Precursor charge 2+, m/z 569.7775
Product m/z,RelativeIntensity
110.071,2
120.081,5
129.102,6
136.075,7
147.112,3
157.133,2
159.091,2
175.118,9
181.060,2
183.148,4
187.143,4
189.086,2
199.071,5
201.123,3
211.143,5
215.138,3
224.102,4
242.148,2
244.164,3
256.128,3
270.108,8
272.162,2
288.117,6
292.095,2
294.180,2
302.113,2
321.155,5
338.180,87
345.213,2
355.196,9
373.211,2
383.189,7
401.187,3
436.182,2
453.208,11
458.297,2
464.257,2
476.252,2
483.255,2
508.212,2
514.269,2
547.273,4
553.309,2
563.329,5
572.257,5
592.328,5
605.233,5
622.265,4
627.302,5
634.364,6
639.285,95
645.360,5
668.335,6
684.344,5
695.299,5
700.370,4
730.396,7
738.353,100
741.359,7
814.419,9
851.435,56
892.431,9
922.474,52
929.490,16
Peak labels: y(1) = 175.118, y(2) = 338.180, y(3) = 453.208, y(4) = 639.285, y(5) = 738.353, y(6) = 851.435, y(7) = 922.474, b(3) = 288.117, y(2)-NH3 = 321.155, y(3)-NH3 = 436.182, y(4)-NH3 = 622.265, b(2)-H2O = 199.071, b(3)-H2O = 270.108, b(4)-H2O = 383.189, b(6)-H2O = 668.335, a(2) = 189.086, int WD = 302.113, immonium Y = 136.075, immonium W = 159.091
Putative IDs:
1. ESALVWDYR: 0.99
Elemental formula: C52H75N13O16; Mass error: -4.4 ppm; Bonds covered: 7 of 8; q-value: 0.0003; Residues the ladder does not order: E1-S2

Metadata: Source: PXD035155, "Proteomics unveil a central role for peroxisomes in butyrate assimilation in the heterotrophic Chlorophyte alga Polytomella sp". Species of origin: Polytomella sp. SAG 198.80. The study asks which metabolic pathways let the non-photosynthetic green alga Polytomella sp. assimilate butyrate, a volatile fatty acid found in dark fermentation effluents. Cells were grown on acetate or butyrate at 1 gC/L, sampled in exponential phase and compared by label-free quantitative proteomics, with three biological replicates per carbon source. Sample details: strain: SAG 198.80; material: cells; medium: HBP medium with butyrate (1 gC/L); time: exponential growth phase. Digestion was done with trypsin. Instrument for these spectra: Q Exactive HF.